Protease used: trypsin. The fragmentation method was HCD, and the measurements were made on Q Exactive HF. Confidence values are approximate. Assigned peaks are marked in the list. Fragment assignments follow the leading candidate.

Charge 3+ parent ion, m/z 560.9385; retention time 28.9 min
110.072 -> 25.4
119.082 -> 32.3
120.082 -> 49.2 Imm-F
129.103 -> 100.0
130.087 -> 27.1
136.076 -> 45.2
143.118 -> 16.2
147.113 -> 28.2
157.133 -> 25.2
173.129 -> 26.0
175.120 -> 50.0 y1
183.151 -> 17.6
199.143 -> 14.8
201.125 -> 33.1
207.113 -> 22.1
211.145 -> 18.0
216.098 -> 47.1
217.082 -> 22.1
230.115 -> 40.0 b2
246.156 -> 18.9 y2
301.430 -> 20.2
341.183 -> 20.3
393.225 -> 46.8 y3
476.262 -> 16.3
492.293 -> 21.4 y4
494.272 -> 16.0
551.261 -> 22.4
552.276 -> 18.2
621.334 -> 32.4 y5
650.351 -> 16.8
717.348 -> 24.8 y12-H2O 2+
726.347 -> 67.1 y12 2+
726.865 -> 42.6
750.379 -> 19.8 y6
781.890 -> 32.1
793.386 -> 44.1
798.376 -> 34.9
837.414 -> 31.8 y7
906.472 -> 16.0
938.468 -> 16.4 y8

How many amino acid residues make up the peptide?
It has 14 residues.

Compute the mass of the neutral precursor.
1679.794 Da = 3 × (m/z − 1.00728).

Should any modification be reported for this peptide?
The answer is no.

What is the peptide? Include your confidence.
  TQERPMTSEEVFAR (prob. 99%)